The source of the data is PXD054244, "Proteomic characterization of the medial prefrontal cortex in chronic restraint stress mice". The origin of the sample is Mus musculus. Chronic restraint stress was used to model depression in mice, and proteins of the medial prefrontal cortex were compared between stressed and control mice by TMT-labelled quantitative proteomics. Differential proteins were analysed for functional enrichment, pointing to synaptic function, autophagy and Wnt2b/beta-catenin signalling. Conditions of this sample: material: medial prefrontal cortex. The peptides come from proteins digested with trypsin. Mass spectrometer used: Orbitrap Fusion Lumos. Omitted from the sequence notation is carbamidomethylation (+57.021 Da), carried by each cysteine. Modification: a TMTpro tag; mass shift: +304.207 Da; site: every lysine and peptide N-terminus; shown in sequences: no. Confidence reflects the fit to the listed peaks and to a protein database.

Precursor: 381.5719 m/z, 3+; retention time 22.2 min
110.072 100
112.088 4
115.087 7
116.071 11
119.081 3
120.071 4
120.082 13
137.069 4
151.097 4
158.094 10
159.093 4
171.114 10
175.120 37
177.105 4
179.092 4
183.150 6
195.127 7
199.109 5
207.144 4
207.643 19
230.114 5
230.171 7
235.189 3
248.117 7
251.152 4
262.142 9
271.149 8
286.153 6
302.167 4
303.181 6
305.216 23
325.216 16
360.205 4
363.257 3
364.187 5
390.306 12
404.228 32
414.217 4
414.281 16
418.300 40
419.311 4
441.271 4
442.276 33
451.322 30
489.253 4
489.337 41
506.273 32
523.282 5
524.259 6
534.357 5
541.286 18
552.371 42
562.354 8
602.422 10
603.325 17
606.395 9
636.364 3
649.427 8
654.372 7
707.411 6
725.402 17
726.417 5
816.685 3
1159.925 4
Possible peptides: {"IALHTQR": "99%"}
Modified residues: only the fixed ones | Elemental formula: C44[13C]7H88N14[15N]2O13 | Calculated mass: 1141.6892 Da | Precursor error: +4.1 ppm | Backbone bonds with an ion: 6 of 6 | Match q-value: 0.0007 | Organism: Mus musculus | Precursor neutral mass: 1141.694 Da | Residues the ladder does not order: none
Peak labels:
110.072 imm. H
112.088 imm. R-NH3
158.094 y1-NH3
175.120 y1
230.114 internal TQ
251.152 internal LH
262.142 y4-H2O^2+
271.149 y4^2+
286.153 y2-NH3
303.181 y2
305.216 tag ion
390.306 a1
404.228 y3
418.300 b1
489.337 b2
523.282 y4-H2O
524.259 y4-NH3
541.286 y4
602.422 b3
636.364 y5-H2O
654.372 y5
725.402 y6